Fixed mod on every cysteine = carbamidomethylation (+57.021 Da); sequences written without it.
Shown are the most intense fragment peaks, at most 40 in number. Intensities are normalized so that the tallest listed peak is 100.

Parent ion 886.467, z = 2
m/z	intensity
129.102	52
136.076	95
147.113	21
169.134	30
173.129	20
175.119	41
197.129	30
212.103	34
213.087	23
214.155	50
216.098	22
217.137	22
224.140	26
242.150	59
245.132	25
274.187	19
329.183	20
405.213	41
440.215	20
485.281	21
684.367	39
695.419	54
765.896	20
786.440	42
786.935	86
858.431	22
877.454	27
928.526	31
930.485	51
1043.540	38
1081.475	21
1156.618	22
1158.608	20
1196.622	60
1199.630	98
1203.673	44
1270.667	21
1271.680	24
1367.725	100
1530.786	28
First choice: QLYPNIDFYSGITLK
P(correct): 99%
PTMs: none; Share of listed intensity explained: 47%; Backbone bonds with an ion: 6 of 14; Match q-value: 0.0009
Fragment annotation: {"y(1)": 147.113, "y(9)": 1043.540, "y(10)": 1156.618, "y(11)": 1270.667, "y(12)": 1367.725, "y(12)²⁺": 684.367, "y(13)": 1530.786, "y(13)²⁺": 765.896, "b(2)": 242.150, "b(3)": 405.213, "y(1)-H2O": 129.102, "b(2)-H2O": 224.140, "a(2)": 214.155, "prec-H2O²⁺": 877.454, "internal-PN": 212.103, "internal-PNID": 440.215, "imm(Y)": 136.076, "y(11) iso1": 1271.680}

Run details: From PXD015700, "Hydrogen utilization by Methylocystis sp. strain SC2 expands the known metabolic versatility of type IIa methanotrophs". The sample under study is from Methylocystis hydrogenophila. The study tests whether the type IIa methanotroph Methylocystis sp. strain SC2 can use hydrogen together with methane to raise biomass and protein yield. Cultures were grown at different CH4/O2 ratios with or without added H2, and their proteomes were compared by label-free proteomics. The sample: strain: SC2; material: cells. The digesting enzyme was trypsin. MS instrument: Q Exactive.